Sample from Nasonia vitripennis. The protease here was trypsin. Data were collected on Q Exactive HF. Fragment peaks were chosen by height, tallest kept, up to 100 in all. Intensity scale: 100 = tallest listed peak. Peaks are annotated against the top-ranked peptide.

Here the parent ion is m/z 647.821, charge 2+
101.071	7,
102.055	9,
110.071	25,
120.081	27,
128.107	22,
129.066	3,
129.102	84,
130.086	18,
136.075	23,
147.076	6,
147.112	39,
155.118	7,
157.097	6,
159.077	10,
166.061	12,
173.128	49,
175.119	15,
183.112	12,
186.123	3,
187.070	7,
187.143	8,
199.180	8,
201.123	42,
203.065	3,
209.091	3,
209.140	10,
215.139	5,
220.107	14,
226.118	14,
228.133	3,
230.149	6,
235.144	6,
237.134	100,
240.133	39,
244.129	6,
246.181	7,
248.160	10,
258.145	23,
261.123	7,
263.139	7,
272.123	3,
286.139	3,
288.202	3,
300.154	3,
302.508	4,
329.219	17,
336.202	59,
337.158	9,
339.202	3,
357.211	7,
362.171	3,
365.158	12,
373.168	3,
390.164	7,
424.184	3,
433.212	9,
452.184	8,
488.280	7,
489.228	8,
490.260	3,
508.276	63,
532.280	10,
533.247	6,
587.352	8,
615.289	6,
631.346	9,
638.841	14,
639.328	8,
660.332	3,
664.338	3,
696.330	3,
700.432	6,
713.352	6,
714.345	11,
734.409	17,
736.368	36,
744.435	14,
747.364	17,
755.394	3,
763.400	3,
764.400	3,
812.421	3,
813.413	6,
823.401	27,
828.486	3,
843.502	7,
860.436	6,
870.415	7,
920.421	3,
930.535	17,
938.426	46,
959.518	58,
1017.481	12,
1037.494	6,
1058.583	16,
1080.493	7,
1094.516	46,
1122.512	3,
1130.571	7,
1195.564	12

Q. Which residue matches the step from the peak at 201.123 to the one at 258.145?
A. That is a gap of 57.022, so it matches glycine (G) (residue mass 57.021).

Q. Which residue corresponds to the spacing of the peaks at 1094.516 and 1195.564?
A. gap=101.048; residue=threonine (T); residue mass=101.048

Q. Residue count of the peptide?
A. 12 residues long.

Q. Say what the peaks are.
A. 129.102 (y1-H2O), 130.086 (y1-NH3), 136.075 (imm. Y), 147.112 (y1), 173.128 (a2), 183.112 (b2-H2O), 201.123 (b2), 230.149 (a3), 240.133 (b3-H2O), 248.160 (y2), 258.145 (b3), 272.123 (int. GVD), 329.219 (a4), 339.202 (b4-H2O), 357.211 (b4), 362.171 (int. PYT), 490.260 (y4-H2O), 508.276 (y4), 736.368 (y6), 823.401 (y7), 920.421 (y8-H2O), 938.426 (y8), 1037.494 (y9), 1094.516 (y10), 1195.564 (y11)

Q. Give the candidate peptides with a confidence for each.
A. VTGVDSPMPYTK, 99%
Looks chimeric with: DKLNNQVLFDKSTYEK [z=3] - 244.129 (b2), 713.352 (b6), 755.394 (y6), 812.421 (b7), 870.415 (y7), 1017.481 (y8), 1130.571 (y9)